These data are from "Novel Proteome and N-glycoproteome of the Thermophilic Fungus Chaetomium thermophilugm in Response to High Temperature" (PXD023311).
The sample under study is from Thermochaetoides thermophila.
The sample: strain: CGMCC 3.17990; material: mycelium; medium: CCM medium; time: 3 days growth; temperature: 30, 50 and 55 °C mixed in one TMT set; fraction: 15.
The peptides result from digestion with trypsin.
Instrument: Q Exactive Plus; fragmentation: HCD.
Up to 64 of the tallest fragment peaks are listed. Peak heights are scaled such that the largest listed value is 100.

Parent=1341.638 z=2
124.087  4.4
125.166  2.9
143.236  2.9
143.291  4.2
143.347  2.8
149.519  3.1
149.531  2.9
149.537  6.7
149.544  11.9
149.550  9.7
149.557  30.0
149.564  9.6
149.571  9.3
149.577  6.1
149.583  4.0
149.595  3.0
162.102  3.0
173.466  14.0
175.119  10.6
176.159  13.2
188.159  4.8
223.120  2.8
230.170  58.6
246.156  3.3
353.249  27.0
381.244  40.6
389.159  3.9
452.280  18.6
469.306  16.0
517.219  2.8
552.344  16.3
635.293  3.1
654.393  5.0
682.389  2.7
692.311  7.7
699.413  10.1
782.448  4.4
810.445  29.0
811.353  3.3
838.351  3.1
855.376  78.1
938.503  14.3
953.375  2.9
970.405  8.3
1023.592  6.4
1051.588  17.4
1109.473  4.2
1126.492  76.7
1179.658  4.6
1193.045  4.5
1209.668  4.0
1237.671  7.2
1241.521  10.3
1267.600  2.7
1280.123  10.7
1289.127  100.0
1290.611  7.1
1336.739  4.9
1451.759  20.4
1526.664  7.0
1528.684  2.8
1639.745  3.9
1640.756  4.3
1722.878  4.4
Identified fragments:
y_1: 175.119
y_2: 246.156
y_5: 635.293
y_6: 692.311
y_7: 855.376
y_8: 970.405
y_10: 1126.492
y_11: 1241.521
y_13: 1526.664
y_14: 1639.745
y_3-17: 389.159
y_4-17: 517.219
y_7-17: 838.351
y_8-17: 953.375
y_10-17: 1109.473
cleaved tag: 230.170
y_14 iso1: 1640.756
Call: [+229.1629]-AHAMFQQLWVDGVDYGTQC[+57.0215]AR
Probability correct: 99%
Theoretical neutral mass: 2681.2682 Da; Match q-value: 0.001; Neutral mass: 2681.261 Da; Specificity: one end was not made by the enzyme